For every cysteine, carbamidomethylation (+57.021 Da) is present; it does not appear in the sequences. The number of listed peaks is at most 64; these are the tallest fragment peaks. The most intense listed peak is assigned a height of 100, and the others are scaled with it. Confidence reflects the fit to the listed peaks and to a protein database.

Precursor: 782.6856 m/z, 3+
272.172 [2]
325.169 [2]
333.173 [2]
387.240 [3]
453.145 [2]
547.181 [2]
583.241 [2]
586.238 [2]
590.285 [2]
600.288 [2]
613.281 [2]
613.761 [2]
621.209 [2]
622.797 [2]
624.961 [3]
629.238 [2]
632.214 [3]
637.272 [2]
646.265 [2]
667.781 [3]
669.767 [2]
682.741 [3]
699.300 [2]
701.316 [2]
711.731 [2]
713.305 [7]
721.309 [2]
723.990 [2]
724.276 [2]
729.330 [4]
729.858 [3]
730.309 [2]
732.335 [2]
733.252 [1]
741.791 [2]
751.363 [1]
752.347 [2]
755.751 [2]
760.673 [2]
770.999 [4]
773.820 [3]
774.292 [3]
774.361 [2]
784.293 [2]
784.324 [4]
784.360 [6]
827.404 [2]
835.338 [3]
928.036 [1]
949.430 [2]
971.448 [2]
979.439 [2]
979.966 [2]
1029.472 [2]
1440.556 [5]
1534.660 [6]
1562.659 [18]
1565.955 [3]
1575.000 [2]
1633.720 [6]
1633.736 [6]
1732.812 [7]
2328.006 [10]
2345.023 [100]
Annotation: 272.172: y2 +PR; 699.300: y11 2+; 1534.660: y12 +H; 1633.736: y13 +V; 1732.812: y14 +V; 1029.472: y17 2+ +TSH; 713.305: b6; 949.430: b8 +VH
Matches: {"CQTSHVVHSSCQRPCYSPR": 0.90}
Explained intensity: 12%
Cleavages seen: 6 of 18
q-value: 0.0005
Protein's organism: Mus musculus
Residues the ladder does not order: C1-Q2, T3-H5, S9-S17, P18-R19

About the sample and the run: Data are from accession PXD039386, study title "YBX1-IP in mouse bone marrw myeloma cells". The sample originates from Mus musculus. Sample conditions: material: bone marrow myeloma cells; treatment: immunoprecipitation with anti-YBX1 antibody; extract: YBX1 immunoprecipitate, in-gel trypsin digest. Proteolysis: trypsin. Acquisition details: instrument Q Exactive HF, fragmentation CID.